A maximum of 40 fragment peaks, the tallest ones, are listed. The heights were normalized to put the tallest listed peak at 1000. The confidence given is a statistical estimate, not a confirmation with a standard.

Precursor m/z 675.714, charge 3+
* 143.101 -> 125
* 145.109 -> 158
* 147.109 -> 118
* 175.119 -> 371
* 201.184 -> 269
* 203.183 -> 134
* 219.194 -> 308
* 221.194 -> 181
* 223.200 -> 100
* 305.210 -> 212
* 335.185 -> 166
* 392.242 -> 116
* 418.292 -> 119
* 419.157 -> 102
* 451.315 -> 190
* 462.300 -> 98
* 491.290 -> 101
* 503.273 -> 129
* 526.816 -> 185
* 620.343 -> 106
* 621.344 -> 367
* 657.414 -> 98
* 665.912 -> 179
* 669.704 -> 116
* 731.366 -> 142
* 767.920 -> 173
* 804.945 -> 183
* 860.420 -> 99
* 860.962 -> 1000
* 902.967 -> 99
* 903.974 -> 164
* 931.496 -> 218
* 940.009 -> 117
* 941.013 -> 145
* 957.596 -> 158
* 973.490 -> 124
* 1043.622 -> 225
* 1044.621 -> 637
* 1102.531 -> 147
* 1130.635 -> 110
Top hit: (itraq8)-WK(itraq8)ELEAENLER
Estimated confidence: confident
Other contenders: none found
PTMs: an iTRAQ 8-plex tag on the N-terminus and an iTRAQ 8-plex tag on K2
Chemical formula: C76[13C]14H145N23[15N]2O27
Share of listed intensity explained: 25%
Backbone bonds with an ion: 7 of 10
From protein: HMG box domain-containing protein (PHATRDRAFT_50336, B7GDS2)
Position in protein: 112-122
Protein's organism: Phaeodactylum tricornutum
Order not fixed by the main ion series: A6-N8, L9-E10
Explained peaks:
175.119	y1
731.366	y6
860.420	y7
973.490	y8
1102.531	y9
767.920	y10^2
491.290	b1
462.300	b2^2
526.816	b3^2
804.945	b8^2
669.704	parent-H2O^3
305.210	intact tag

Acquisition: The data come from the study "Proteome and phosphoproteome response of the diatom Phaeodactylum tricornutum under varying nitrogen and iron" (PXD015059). Sample origin: Phaeodactylum tricornutum. Sample details: material: cells. The sample was digested using trypsin. Instrument | LTQ Orbitrap Velos.